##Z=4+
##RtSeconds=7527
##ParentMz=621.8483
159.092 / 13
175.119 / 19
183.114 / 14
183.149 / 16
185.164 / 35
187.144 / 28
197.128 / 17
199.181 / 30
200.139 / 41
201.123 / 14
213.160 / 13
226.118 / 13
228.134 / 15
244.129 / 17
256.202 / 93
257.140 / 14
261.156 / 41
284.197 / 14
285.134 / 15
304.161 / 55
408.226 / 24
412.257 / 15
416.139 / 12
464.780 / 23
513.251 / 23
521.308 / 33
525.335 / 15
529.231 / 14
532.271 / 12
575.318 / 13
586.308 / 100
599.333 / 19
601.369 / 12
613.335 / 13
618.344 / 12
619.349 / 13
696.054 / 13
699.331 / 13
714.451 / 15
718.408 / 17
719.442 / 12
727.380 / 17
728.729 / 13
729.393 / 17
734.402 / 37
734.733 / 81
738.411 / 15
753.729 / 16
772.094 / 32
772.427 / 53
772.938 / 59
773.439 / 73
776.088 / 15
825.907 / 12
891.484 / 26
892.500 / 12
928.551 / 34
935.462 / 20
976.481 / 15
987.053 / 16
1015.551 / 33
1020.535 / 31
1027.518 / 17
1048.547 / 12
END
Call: [Carbamidomethyl]-LLDNGELKPLSVKEGDVVLFNK (confidence 80%); alternatively none of these (confidence 20%)
Labelled peaks:
- 244.129: y2-NH3
- 256.202: a2
- 261.156: y2
- 284.197: b2
- 408.226: y3
- 416.139: DNGE internal
- 521.308: y4
- 525.335: PLSVK internal
- 619.349: b11^2
- 696.054: y19^3
- 699.331: b6
- 719.442: y6
- 734.402: y20^3
- 734.733: y20^3 M+1
- 772.094: y21^3
- 772.427: y21^3 M+1
- 772.938: y14^2
- 773.439: y14^2 M+1
- 1020.535: y9

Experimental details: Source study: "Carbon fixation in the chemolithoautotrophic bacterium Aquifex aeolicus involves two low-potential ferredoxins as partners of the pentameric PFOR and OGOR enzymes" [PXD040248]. Organism: Aquifex aeolicus. Conditions of this sample: strain: VF5; material: cells; medium: SME mineral medium with H2/CO2 and thiosulfate; time: late exponential phase; extract: soluble fraction. The digest was prepared with trypsin. Setup: Q Exactive, HCD.